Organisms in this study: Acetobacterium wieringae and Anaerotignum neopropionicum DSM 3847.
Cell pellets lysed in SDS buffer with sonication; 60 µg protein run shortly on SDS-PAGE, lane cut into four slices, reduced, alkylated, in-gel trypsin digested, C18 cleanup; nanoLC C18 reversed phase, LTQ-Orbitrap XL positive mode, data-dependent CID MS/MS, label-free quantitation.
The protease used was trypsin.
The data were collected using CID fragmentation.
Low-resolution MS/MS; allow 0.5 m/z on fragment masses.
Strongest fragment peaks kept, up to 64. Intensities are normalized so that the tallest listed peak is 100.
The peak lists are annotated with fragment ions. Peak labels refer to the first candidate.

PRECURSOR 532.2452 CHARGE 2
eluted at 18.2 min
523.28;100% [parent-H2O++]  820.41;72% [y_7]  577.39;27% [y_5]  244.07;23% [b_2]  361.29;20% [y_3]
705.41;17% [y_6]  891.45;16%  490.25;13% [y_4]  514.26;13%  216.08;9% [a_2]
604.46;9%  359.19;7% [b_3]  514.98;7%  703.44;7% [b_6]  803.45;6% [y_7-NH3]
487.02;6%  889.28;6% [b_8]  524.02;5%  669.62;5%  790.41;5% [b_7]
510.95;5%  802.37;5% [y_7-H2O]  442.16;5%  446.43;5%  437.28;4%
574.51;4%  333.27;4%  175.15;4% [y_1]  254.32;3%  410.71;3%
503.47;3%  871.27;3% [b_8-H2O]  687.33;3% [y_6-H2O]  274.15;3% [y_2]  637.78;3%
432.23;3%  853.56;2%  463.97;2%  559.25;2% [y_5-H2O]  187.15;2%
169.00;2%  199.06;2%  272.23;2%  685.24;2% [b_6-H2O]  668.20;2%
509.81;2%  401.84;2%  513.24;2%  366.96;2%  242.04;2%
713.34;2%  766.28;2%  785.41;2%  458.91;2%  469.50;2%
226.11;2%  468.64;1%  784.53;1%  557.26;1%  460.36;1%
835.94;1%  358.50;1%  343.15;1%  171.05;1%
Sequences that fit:
  GWDQSESVR: confident
Formula: C44H66N14O17
Monoisotopic mass: 1062.4730 Da
Error: +2.6 ppm
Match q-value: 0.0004
Organism: Anaerotignum neopropionicum
Peptide ends: one end was not made by the enzyme
Stretches of unproven order: G1-W2